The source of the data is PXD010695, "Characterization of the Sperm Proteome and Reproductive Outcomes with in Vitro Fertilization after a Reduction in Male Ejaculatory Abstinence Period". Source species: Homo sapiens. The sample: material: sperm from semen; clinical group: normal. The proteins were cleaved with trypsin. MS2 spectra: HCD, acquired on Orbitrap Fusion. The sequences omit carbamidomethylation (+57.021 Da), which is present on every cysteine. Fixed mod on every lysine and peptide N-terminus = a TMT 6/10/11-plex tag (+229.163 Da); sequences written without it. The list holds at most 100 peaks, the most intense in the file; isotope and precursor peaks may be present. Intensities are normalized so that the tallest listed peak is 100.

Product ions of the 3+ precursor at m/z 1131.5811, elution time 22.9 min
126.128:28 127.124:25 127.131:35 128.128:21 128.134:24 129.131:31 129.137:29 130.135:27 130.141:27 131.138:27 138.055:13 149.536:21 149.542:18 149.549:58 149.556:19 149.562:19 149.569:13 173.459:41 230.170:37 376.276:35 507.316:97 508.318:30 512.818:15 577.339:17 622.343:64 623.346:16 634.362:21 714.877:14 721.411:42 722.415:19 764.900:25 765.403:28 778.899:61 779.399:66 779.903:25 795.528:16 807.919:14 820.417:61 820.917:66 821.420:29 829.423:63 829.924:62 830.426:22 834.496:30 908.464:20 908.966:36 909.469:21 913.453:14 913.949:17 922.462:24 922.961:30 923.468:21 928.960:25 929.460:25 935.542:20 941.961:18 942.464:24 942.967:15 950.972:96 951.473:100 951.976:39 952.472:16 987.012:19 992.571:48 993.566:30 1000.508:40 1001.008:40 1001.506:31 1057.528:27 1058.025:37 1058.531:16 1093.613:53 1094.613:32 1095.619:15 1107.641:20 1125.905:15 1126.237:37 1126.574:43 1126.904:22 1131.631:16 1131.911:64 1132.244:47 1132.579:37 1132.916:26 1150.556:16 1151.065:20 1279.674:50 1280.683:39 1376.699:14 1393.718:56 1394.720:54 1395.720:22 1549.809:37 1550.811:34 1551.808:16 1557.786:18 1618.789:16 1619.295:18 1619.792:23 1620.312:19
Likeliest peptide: AKHTQENCETWGVNGETGTLVDMK (99%)
Elemental formula: C136[13C]12H237N36[15N]3O47S2
Taxon: Homo sapiens
Measured neutral mass: 3391.721 Da
What each peak is:
951.47 b12^2 13C
507.32 y2
950.97 b12^2
820.92 b10-18^2 13C
779.40 b9^2 13C
622.34 y3
829.42 b10^2
829.92 b10^2 13C
778.90 b9^2
820.42 b10-18^2
1393.72 y11
1394.72 y11 13C
1093.61 y8
1279.67 y10
992.57 y7
1126.57 precursor-17^3 13C2
721.41 y4
1001.01 b13^2 13C
1000.51 b13^2
1280.68 y10 13C
951.98 b12^2 13C2
1126.24 precursor-17^3 13C
1549.81 y13
230.17 intact tag
1058.03 b14^2 13C
127.13 tag reporter
376.28 y1
1550.81 y13 13C
1094.61 y8 13C
129.13 tag reporter
1001.51 b13^2 13C2
834.50 y5
508.32 y2 13C
922.96 b11^2 13C
993.57 y7 13C
129.14 tag reporter
821.42 b10-18^2 13C2
126.13 tag reporter
1057.53 b14^2
130.14 tag reporter
131.14 tag reporter
130.14 tag reporter
127.12 tag reporter
779.90 b9^2 13C2
128.13 tag reporter
942.46 b12-17^2
922.46 b11^2
1126.90 precursor-17^3 13C3
830.43 b10^2 13C2
1395.72 y11 13C2
923.47 b11^2 13C2
634.36 b7^2
128.13 tag reporter
935.54 y6
1151.07 b16^2 13C
722.42 y4 13C
941.96 b12-18^2
577.34 b6^2
913.95 b11-18^2 13C
795.53 b3
952.47 b12^2 13C3
1551.81 y13 13C2
1058.53 b14^2 13C2
623.35 y3 13C
1150.56 b16^2
1095.62 y8 13C2
512.82 b5^2
942.97 b12-17^2 13C
1125.91 precursor-17^3
913.45 b11-18^2
1376.70 y11-17